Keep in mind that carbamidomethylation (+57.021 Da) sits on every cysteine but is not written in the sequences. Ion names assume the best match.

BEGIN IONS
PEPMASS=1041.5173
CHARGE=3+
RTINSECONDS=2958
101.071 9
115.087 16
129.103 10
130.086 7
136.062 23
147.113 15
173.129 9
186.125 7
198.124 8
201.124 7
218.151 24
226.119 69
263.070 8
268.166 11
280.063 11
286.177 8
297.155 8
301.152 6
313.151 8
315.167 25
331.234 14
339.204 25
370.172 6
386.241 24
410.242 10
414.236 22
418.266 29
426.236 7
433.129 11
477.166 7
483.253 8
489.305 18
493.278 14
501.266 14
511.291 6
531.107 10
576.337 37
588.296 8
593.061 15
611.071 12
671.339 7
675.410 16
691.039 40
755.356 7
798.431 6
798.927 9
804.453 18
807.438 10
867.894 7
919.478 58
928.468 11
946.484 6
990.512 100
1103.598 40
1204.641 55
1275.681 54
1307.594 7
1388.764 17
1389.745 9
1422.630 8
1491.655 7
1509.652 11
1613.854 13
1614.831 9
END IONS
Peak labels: 147.113 = y1 +K; 218.151 = y2 +A; 331.234 = y3 +L; 418.266 = y4 +S; 489.305 = y5 +A; 576.337 = y6 +S; 675.410 = y7 +V; 804.453 = y8 +E; 919.478 = y9 +D; 990.512 = y10 +A; 1103.598 = y11 +L; 1204.641 = y12 +T; 1275.681 = y13 +A; 1388.764 = y14 +L; 1613.854 = y16 +PQ; 807.438 = y16^2; 201.124 = b2 +LS; 315.167 = b3 +N; 414.236 = b4 +V; 501.266 = b5 +S; 588.296 = b6 +S; 946.484 = b10; 1422.630 = b14; 129.103 = y1-H2O; 130.086 = y1-NH3; 798.431 = y16-H2O^2; 798.927 = y16-NH3^2; 297.155 = b3-H2O; 483.253 = b5-H2O; 671.339 = b7-H2O; 928.468 = b10-H2O; 1491.655 = b15-H2O; 173.129 = a2; 386.241 = a4; 198.124 = int. PQ-CO; 226.119 = int. PQ; 263.070 = int. DM(ox); 268.166 = int. LAT-H2O; 286.177 = int. LAT; 301.152 = int. SNV; 313.151 = int. SPQ; 339.204 = int. PQL; 410.242 = int. PQLA; 426.236 = int. SPQL; 477.166 = int. DM(ox)VD; 511.291 = int. PQLAT; 101.071 = Q immonium
Possible peptides:
#1 LSNVSSTGSIDM(ox)VDSPQLATLADEVSASLAK (secure, 99%)
Modifications: oxidation on M12; Formula: C130H220N34O52S; Mass error: -1.1 ppm; Intensity explained: 81%; Cleavages seen: 22 of 30; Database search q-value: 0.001; Protein: Microtubule-associated protein tau (MAPT, P10636); Species: Homo sapiens; Observed mass: 3121.530 Da; Cleavage: one end was not made by the enzyme

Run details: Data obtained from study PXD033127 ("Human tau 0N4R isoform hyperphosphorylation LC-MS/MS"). The sample under study is from Homo sapiens. Recorded for this sample: material: recombinant tau 0N4R protein; genotype: wild type tau; treatment: PKA then GSK-3beta phosphorylation. Protease used: trypsin. Recorded on Q Exactive.